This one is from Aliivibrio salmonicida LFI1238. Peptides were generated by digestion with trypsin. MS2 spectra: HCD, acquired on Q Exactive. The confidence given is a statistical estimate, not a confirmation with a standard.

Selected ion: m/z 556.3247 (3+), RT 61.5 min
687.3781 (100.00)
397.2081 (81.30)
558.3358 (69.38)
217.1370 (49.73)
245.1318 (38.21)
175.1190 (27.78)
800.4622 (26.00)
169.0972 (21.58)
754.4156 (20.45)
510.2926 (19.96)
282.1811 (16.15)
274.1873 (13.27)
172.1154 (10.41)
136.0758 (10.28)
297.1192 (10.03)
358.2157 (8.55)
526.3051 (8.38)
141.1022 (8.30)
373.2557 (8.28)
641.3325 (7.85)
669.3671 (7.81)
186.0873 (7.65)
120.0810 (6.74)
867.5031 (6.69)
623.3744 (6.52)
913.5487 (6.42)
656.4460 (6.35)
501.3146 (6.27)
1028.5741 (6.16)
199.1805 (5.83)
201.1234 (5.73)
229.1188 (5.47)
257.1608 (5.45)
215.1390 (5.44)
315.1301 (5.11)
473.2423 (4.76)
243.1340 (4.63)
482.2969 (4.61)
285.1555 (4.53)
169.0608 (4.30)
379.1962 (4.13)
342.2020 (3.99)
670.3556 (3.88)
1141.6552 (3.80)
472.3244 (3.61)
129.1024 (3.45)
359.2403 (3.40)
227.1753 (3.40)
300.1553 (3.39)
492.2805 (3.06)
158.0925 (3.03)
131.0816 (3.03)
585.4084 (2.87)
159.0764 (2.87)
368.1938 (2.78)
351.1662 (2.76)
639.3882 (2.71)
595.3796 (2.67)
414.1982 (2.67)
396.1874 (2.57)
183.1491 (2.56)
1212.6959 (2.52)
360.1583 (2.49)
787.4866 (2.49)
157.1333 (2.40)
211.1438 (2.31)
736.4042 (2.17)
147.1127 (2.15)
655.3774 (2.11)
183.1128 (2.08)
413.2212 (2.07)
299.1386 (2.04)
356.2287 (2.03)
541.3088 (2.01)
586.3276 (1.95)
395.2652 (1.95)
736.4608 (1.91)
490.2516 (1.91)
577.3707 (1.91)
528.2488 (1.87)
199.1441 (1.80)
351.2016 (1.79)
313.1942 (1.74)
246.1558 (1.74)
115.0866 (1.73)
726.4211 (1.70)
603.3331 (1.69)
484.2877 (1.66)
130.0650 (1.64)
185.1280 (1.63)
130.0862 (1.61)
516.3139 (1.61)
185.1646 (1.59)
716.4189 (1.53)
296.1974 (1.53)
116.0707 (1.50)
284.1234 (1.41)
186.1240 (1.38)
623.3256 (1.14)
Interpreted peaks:
m/z 175.1190: y_1+ +R
m/z 274.1873: y_2+ +V
m/z 373.2557: y_3+ +V
m/z 501.3146: y_4+ +Q
m/z 558.3358: y_5+ +G
m/z 687.3781: y_6+ +E
m/z 800.4622: y_7+ +I
m/z 913.5487: y_8+ +L
m/z 1028.5741: y_9+ +D
m/z 1141.6552: y_10+ +L
m/z 1212.6959: y_11+ +A
m/z 655.3774: y_12++ +P
m/z 245.1318: b_2+ +MI
m/z 358.2157: b_3+ +I
m/z 526.3051: b_5+ +PA
m/z 639.3882: b_6+ +L
m/z 754.4156: b_7+ +D
m/z 867.5031: b_8+ +L
m/z 158.0925: y_1-NH3+
m/z 257.1608: y_2-NH3+
m/z 356.2287: y_3-NH3+
m/z 484.2877: y_4-NH3+
m/z 541.3088: y_5-NH3+
m/z 669.3671: y_6-H2O+
m/z 670.3556: y_6-NH3+
m/z 736.4042: b_7-H2O+
m/z 217.1370: a_2+
m/z 726.4211: a_7+
m/z 141.1022: internal PA-CO
m/z 157.1333: internal AL-CO
m/z 169.0972: internal PA
m/z 183.1491: internal IP-CO
m/z 185.1280: internal AL
m/z 186.0873: internal GQ
m/z 199.1441: internal VV
m/z 199.1805: internal II-CO
m/z 201.1234: internal LD-CO
m/z 211.1438: internal IP
m/z 215.1390: internal IE-CO
m/z 227.1753: internal II
m/z 229.1188: internal LD
m/z 243.1340: internal IE
m/z 282.1811: internal IPA
m/z 285.1555: internal GQV
m/z 297.1192: internal EGQ-H2O
m/z 300.1553: internal ALD
m/z 315.1301: internal EGQ
m/z 342.2020: internal LDL
m/z 395.2652: internal IIPA
m/z 397.2081: internal PALD
m/z 414.1982: internal EGQV
m/z 510.2926: internal PALDL
m/z 623.3744: internal PALDLI
Candidate: MIIPALDLIEGQVVR
Match confidence: 99%
Modified residues: none
Calculated mass: 1665.9488 Da
Error: +2.1 ppm
Explained intensity: 83%
Backbone bonds with an ion: 13 of 14
Protein match: 1-(5-phosphoribosyl)-5-[(5-phosphoribosylamino)methylideneamino] imidazole-4-carboxamide isomerase (hisA, B6EJ92)
Organism: Aliivibrio salmonicida